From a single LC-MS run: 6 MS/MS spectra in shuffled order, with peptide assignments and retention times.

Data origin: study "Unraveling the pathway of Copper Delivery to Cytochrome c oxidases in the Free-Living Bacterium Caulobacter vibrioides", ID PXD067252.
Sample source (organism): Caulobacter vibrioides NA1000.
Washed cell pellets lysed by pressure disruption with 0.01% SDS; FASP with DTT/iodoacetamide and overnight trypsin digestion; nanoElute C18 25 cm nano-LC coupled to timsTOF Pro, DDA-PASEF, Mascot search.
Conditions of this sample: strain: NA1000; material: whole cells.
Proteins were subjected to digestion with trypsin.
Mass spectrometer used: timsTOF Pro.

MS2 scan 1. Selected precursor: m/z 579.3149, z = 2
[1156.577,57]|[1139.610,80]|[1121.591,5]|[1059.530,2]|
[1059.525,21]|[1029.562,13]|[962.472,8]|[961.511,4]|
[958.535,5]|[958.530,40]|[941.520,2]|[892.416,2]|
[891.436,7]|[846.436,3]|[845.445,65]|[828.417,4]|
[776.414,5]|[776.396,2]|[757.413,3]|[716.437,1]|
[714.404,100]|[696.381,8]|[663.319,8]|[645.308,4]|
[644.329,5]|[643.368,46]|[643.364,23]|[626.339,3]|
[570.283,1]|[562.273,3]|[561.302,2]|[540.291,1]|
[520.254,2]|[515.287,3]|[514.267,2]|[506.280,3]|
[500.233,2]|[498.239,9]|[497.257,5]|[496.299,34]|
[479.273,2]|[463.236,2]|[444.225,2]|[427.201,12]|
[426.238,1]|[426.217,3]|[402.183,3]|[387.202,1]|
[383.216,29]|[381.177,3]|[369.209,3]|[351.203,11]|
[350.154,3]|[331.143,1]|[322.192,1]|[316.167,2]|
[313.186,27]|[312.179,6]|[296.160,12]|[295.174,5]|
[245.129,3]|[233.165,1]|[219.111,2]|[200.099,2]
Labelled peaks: y6 (714.404) | y7 (845.445) | y5 (643.368) | y8 (958.530) | y4 (496.299) | y3 (383.216) | b3 (313.186) | y9 (1029.562) | b4-NH3 (427.201) | b3-NH3 (296.160) | b5-NH3 (498.239) | y2 (312.179) | b6-H2O (644.329) | b3-H2O (295.174) | b5-H2O (497.257) | y7-NH3 (828.417) | b6-NH3 (645.308) | y9++ (515.287) | int LM (245.129) | b4-H2O (426.217) | int MAF (350.154) | b7-H2O (757.413) | y5-NH3 (626.339) | b4 (444.225) | b2 (200.099) | int LMAF (463.236) | y4-NH3 (479.273) | int AF (219.111) | int ALM (316.167) | y5++ (322.192)
Proposed sequence: QALMAFLAHR (confidence 0.99)
RT: 36.7 min

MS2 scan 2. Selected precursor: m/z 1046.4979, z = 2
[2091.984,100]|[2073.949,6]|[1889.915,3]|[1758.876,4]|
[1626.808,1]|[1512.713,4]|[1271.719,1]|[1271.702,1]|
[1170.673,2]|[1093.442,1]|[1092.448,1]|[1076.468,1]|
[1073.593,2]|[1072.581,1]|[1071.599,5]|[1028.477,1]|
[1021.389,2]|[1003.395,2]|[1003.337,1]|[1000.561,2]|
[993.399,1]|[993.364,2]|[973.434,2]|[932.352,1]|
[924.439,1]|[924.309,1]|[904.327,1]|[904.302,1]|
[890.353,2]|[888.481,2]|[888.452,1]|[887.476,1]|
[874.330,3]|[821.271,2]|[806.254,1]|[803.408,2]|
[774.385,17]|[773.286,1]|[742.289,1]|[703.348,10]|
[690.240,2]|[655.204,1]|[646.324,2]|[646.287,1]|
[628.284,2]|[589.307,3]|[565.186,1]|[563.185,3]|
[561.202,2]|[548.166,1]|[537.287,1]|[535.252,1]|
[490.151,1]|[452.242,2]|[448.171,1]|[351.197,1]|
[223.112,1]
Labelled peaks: prec (2091.984) | y8 (774.385) | y7 (703.348) | y11 (1071.599) | y17 (1758.876) | y18 (1889.915) | b5 (563.185) | y5 (589.307) | y4 (452.242) | y6 (646.324) | b9 (1021.389) | y10 (1000.561) | b7 (821.271) | b19++ (973.434) | b9-H2O (1003.395) | y12 (1170.673) | y3 (351.197) | y9 (887.476) | y13 (1271.719) | y16-H2O (1626.808) | b8-H2O (904.327) | b4 (448.171) | b10 M+1 (1093.442) | b10 (1092.448) | a9 (993.399)
Proposed sequence: MAMNDEETVALIAGGHTFGK (confidence 0.99)
RT: 38.5 min

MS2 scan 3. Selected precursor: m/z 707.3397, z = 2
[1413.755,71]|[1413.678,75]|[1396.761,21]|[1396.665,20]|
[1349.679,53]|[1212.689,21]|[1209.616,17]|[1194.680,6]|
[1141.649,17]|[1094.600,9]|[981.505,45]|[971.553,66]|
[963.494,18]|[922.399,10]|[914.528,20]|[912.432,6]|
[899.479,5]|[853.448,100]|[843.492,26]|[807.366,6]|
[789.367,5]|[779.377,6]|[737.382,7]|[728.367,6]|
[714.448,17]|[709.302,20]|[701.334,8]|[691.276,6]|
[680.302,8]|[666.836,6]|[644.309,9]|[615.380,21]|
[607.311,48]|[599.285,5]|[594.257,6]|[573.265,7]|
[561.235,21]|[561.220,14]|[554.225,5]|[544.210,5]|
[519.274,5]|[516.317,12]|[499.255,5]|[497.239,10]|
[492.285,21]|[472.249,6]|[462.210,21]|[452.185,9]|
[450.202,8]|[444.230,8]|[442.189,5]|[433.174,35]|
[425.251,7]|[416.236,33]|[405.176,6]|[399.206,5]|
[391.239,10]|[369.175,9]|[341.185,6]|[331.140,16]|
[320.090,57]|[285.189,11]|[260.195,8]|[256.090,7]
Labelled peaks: y7 (853.448) | prec (1413.678) | b3 (320.090) | y5 (607.311) | y8 (981.505) | b4 (433.174) | b5 (561.235) | y4 (492.285) | y8-H2O (963.494) | y10 (1209.616) | y3 (391.239) | b8 (922.399) | y9 (1094.600) | b4-CH4SO (369.175) | y2 (260.195) | b7 (807.366) | b6-NH3 (691.276) | a7 (779.377) | b5-NH3 (544.210) | b7-H2O (789.367)
Proposed sequence: M[Oxidation]GDLQFVDTMIK (confidence 0.99)
Probably co-isolated: MAAGLGAEVVVLER, charge 2, m/z 707.89; its peaks: b4 (331.140) | b5 (444.230) | y4 (516.317) | y5 (615.380) | y6 (714.448) | y7 (843.492) | y8 (914.528) | y9 (971.553) | y11 (1141.649) | y12 (1212.689)
RT: 39.6 min

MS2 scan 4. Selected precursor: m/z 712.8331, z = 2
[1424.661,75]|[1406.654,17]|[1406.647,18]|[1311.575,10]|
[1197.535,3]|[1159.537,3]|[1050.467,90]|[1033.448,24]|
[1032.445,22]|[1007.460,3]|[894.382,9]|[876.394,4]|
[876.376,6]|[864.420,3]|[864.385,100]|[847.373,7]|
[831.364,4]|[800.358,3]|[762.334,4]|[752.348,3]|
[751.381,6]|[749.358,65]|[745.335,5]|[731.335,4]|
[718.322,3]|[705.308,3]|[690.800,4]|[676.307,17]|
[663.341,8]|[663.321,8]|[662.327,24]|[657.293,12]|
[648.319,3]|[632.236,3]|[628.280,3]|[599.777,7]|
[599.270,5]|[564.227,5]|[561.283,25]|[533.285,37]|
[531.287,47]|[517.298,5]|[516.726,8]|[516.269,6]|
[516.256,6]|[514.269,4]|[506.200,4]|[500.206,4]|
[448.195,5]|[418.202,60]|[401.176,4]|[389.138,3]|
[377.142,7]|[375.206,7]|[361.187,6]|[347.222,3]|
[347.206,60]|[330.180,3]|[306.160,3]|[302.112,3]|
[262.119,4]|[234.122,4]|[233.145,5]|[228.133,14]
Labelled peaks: y8 (864.385) | y9 (1050.467) | prec (1424.661) | y7 (749.358) | a4 (347.206) | y4 (418.202) | y5 (531.287) | a5 (533.285) | b5 (561.283) | y9-NH3 (1033.448) | y6 (662.327) | y9-H2O (1032.445) | b6 (676.307) | b3 (228.133) | y12 (1311.575) | b8 (894.382) | y9-H2O++ (516.726) | b4 (375.206) | y10++ M+1 (599.777) | y3 (361.187) | b8-H2O (876.376) | b7-H2O (745.335) | y10++ (599.270) | int GGFW (448.195) | y4-NH3 (401.176) | int GFWD (506.200) | int GGF (262.119) | int WD (302.112) | b9 (1007.460) | y10 (1197.535)
Proposed sequence: LGGFWDSMLGEGR (confidence 0.99)
RT: 43.1 min

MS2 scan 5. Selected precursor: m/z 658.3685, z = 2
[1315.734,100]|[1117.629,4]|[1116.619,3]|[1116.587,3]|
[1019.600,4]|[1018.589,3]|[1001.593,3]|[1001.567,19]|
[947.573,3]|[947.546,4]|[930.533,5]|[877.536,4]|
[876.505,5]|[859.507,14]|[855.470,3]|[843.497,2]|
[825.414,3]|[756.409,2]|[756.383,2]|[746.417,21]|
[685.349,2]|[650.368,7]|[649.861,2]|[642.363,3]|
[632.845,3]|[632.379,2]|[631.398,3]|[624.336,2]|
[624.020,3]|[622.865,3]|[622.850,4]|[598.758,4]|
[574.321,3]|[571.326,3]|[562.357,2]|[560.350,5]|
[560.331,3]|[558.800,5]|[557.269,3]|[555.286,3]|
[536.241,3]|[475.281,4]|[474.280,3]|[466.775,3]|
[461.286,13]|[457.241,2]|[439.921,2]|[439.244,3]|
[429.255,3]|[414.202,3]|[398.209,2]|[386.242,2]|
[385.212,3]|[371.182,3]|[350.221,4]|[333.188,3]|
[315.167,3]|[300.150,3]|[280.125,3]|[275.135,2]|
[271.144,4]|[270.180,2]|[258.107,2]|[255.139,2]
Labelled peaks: prec (1315.734) | y7 (746.417) | y10 (1001.567) | y8 (859.507) | y4 (461.286) | y11++ (558.800) | y9 (930.533) | y5 (560.350) | y12++ (622.850) | y6 (631.398) | b12++ (571.326) | y11 (1116.587) | y3 (333.188) | b3 (315.167) | b9 (855.470) | b7 (685.349) | b8 (756.383) | int DAA (258.107) | int AVKS (386.242) | b5 (457.241) | prec-NH3++ (649.861)
Proposed sequence: AKDAALDAVKSAR (confidence 0.99)
RT: 18.5 min

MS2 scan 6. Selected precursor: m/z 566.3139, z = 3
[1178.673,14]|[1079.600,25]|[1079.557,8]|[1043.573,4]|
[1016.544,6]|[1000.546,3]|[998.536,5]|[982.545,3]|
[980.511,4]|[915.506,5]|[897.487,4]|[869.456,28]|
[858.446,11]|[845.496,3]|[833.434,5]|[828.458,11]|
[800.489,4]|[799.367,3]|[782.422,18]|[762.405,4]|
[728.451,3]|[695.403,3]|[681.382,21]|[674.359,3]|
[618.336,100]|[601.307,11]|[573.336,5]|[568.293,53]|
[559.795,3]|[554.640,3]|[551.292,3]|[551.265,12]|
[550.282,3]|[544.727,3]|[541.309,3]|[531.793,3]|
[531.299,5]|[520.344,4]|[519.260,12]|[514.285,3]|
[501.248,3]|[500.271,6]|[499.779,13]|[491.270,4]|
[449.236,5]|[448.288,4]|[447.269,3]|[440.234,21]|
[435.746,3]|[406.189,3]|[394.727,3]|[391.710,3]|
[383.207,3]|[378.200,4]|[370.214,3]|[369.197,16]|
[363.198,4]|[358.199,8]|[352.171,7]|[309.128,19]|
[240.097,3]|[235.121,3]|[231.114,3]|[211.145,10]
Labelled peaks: b6 (618.336) | y5 (568.293) | y8 (869.456) | y10 (1079.600) | y6 (681.382) | y4 (440.234) | b3 (309.128) | y7 (782.422) | y3 (369.197) | y11 (1178.673) | b10-H2O++ (499.779) | b5 (519.260) | y5-NH3 (551.265) | b6-NH3 (601.307) | b8 (828.458) | int PL (211.145) | b7++ (358.199) | y3-NH3 (352.171) | b10 (1016.544) | b10-NH3++ (500.271) | b10-H2O (998.536) | y10-H2O++ (531.299) | b9 (915.506) | b9-H2O (897.487) | int PLVPL (520.344) | a5 (491.270) | b5-H2O (501.248) | y10-NH3++ (531.793) | b4 (406.189) | y7-NH3++ (383.207) | y9 (982.545) | int HPLV (447.269) | y7++ (391.710)
Proposed sequence: NGHPLVPLSTLQAGHR (confidence 0.99)
RT: 30.7 min